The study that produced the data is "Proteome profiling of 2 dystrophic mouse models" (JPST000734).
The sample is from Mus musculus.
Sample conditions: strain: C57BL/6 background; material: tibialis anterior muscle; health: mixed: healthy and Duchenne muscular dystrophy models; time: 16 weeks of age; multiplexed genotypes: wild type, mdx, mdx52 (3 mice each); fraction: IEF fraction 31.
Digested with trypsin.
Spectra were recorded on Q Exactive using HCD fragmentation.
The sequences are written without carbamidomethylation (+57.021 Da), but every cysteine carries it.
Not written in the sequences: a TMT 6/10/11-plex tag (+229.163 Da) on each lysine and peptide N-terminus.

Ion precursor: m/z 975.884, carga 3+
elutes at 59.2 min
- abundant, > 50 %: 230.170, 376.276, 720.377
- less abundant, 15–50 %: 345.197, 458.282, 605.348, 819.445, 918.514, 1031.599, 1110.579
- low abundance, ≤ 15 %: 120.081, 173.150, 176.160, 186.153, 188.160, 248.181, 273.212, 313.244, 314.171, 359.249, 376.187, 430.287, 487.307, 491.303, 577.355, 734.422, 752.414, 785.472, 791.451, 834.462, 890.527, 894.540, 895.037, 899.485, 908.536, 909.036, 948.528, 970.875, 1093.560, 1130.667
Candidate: DLFDVVIVQAEKPNFFNDK
How sure: 99%
Modified residues: only the fixed ones; Elemental formula: C128[13C]12H216N27[15N]3O37; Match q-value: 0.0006; Neutral mass: 2924.630 Da; Residues whose order the peaks leave open: A10-E11, P13-N14, F16-N17
Annotation: {"230.170": "intact tag", "720.377": "b4", "376.276": "y1", "345.197": "b1", "918.514": "b6", "819.445": "b5", "1110.579": "y7", "605.348": "b3", "458.282": "b2", "1031.599": "b7", "430.287": "a2", "734.422": "y8²⁺", "752.414": "y4", "909.036": "b12²⁺ M+1", "491.303": "y2", "1130.667": "b8", "899.485": "y5", "577.355": "a3", "908.536": "b12²⁺", "1093.560": "y7-NH3", "120.081": "immonium F", "834.462": "y10²⁺", "376.187": "int LFD", "314.171": "int DVV", "359.249": "y1-NH3", "791.451": "a5", "487.307": "int EK"}